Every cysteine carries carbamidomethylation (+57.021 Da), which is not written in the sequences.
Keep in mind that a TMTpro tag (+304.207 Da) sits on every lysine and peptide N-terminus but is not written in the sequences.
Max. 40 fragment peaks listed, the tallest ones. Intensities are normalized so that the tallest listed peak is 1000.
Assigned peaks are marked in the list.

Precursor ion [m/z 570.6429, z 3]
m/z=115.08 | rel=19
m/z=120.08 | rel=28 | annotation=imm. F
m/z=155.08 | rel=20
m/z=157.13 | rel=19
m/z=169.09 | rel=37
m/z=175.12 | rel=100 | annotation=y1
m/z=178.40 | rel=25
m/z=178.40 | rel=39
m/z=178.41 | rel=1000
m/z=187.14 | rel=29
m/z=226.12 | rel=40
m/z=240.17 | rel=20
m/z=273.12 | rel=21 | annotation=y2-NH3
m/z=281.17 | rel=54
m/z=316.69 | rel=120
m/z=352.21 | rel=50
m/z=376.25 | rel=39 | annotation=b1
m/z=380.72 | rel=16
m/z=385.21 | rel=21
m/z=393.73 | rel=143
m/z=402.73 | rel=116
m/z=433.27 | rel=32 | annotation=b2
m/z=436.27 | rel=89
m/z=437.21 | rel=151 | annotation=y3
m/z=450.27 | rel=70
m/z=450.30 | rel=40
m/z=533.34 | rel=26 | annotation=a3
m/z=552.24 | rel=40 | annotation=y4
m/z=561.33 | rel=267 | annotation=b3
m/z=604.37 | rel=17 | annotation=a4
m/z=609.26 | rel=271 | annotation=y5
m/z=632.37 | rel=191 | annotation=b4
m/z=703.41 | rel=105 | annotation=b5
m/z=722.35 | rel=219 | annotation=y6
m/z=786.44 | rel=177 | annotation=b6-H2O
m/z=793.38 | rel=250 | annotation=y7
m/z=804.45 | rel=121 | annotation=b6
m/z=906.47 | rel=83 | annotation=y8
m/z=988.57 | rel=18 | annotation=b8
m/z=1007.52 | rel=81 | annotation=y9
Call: AGQAATLALGDFDR [very strong]
Modified residues: only the fixed ones
Elemental formula: C68[13C]7H121N19[15N]2O24
Calculated monoisotopic mass: 1708.9069 Da
Precursor error: -0.0 ppm
Explained intensity: 53%
Bonds covered: 12 of 13

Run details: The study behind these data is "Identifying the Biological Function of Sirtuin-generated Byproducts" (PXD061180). Species: Homo sapiens. Enzymatic digestion was performed using trypsin. Instrument and fragmentation method: Orbitrap Fusion Lumos, HCD.